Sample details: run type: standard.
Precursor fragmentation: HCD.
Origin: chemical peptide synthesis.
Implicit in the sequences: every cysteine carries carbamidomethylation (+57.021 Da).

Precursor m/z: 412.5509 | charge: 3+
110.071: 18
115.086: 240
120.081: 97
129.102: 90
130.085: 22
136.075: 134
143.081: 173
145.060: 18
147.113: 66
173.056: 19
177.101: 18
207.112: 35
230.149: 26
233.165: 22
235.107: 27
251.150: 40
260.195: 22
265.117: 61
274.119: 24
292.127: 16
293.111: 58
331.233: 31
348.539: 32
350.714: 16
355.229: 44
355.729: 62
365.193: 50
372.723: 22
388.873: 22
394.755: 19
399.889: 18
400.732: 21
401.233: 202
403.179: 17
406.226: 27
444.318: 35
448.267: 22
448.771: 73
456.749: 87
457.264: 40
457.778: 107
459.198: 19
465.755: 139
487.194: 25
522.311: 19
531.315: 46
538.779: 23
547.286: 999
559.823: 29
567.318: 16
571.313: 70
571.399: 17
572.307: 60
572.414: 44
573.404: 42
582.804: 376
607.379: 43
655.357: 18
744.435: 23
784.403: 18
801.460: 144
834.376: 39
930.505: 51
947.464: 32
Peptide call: AAYEGHYLALK, 99%
Molecular formula: C58H86N14O16 | Theoretical neutral mass: 1234.6346 Da | Precursor error: -3.0 ppm | Cleavages seen: 10 of 10 | Residues whose order the peaks leave open: none
What each peak is:
547.286 → y9++
582.804 → y10++
115.086 → a2
401.233 → y7++
143.081 → b2
801.460 → y7
465.755 → y8++
136.075 → imm. Y
129.102 → y1-H2O
456.749 → y8-H2O++
147.113 → y1
265.117 → internal YE-CO
293.111 → internal YE
930.505 → y8
365.193 → y9+++
607.379 → y5
444.318 → y4
207.112 → internal AY-CO
331.233 → y3
235.107 → internal AY
487.194 → internal YEGH
744.435 → y6
130.085 → y1-NH3
260.195 → y2
388.873 → y10+++
372.723 → y6++
110.071 → imm. H